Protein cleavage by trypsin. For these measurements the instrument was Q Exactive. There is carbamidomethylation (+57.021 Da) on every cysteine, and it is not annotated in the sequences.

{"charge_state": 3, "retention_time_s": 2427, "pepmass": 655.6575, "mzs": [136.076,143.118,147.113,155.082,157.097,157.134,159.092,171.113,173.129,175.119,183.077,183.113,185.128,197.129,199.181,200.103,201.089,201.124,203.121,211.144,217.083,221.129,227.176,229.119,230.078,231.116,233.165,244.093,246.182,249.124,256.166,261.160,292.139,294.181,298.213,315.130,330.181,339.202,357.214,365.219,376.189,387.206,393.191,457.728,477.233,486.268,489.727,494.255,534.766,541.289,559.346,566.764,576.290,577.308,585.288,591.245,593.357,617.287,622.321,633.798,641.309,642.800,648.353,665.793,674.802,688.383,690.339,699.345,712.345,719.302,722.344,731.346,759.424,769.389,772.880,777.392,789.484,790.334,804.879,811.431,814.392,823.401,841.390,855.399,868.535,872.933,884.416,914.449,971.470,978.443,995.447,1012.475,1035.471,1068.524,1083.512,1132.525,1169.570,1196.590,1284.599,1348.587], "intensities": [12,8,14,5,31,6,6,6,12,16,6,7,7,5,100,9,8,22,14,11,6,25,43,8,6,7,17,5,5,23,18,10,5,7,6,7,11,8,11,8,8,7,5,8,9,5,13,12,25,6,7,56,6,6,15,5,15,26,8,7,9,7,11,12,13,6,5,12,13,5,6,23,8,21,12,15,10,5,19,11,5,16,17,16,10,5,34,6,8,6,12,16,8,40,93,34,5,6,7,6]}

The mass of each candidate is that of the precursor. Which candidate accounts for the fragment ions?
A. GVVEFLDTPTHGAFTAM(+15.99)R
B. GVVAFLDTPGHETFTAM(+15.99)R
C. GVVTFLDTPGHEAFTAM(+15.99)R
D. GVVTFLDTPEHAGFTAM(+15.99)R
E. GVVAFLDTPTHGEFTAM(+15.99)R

Option C: GVVTFLDTPGHEAFTAM(+15.99)R.

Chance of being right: 0.99
Fragment annotation: {"b2": 157.097, "y1": 175.119, "b3": 256.166, "int. PGH": 292.139, "b4-H2O": 339.202, "b4": 357.214, "int. FLD": 376.189, "y3": 393.191, "y8-CH4SO++": 457.728, "int. TFLD": 477.233, "b5-H2O": 486.268, "y8++": 489.727, "y10-CH4SO++": 534.766, "y10++": 566.764, "y5-CH4SO": 577.308, "y11-CH4SO++": 585.288, "y11++": 617.287, "y5": 641.309, "y12-CH4SO++": 642.800, "y12-H2O++": 665.793, "y12++": 674.802, "y13-CH4SO++": 699.345, "y6": 712.345, "y13-H2O++": 722.344, "y13++": 731.346, "y14-CH4SO++": 772.880, "y7-CH4SO": 777.392, "y14++": 804.879, "y15-CH4SO++": 823.401, "y7": 841.390, "y15++": 855.399, "y8-CH4SO": 914.449, "y9-CH4SO": 971.470, "y8": 978.443, "y9": 1035.471, "y10-CH4SO": 1068.524, "y10": 1132.525, "y11-CH4SO": 1169.570, "y12-CH4SO": 1284.599, "y12": 1348.587}